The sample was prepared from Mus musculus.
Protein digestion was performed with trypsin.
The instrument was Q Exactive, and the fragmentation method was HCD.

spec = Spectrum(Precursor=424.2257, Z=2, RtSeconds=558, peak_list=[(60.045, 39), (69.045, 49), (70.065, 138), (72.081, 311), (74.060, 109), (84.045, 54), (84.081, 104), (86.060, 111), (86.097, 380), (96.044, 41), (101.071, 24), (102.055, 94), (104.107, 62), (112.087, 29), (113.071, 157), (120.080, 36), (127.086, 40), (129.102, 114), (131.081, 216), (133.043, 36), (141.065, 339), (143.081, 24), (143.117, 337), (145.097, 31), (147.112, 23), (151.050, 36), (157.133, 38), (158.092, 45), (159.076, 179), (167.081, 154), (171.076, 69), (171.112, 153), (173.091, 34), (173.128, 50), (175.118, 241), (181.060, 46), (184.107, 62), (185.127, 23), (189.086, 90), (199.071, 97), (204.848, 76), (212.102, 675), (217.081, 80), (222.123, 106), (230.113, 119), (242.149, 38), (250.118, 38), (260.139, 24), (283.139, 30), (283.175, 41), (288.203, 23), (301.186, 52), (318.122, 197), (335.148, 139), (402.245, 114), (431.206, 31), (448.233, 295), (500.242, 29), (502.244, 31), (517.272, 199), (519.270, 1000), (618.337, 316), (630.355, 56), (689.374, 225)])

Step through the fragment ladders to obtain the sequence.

With a charge of 2+, the precursor at m/z 424.2257 amounts to 846.437 Da as a neutral molecule.

y ions read from the C-terminal end; the starting point is water plus a proton (19.018):
y1 175.118: +156.100 = R
y2 335.148: +160.030 = C(+57.02)
y3 448.233: +113.085 = L/I
y4 519.270: +71.037 = A
y5 618.337: +99.067 = V
y6 689.374: +71.037 = A
The last y ion falls 158.07 short of MH+, which corresponds to a gap that fits A + S, or G + T (order open)

The b ladder begins at 1.007 (a proton) and is read from the N-terminus:
b2 159.076: +158.069 = a gap that fits A + S, or G + T (order open)
b3 230.113: +71.037 = A

What the steps support is <158.069>AVALC[+57.0215]R; they leave the rest open. Each L may be isoleucine.

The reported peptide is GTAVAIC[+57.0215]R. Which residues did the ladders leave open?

158.069: GT, 158.069 by calculation
Calculated mass 846.438 Da; observed 846.437 Da.

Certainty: 99%
Assigned peaks: 72.081 (immonium V) | 74.060 (immonium T) | 86.097 (immonium L/I) | 112.087 (immonium R-NH3) | 131.081 (a2) | 133.043 (immonium C(cam)) | 141.065 (b2-H2O) | 143.117 (int AV-CO) | 145.097 (int TA-CO) | 157.133 (int AI-CO) | 158.092 (y1-NH3) | 159.076 (b2) | 171.112 (int AV) | 173.091 (int TA) | 175.118 (y1) | 185.127 (int AI) | 212.102 (b3-H2O) | 230.113 (b3) | 242.149 (int AVA) | 260.139 (y4^2) | 318.122 (y2-NH3) | 335.148 (y2) | 431.206 (y3-NH3) | 448.233 (y3) | 502.244 (y4-NH3) | 519.270 (y4) | 618.337 (y5) | 689.374 (y6)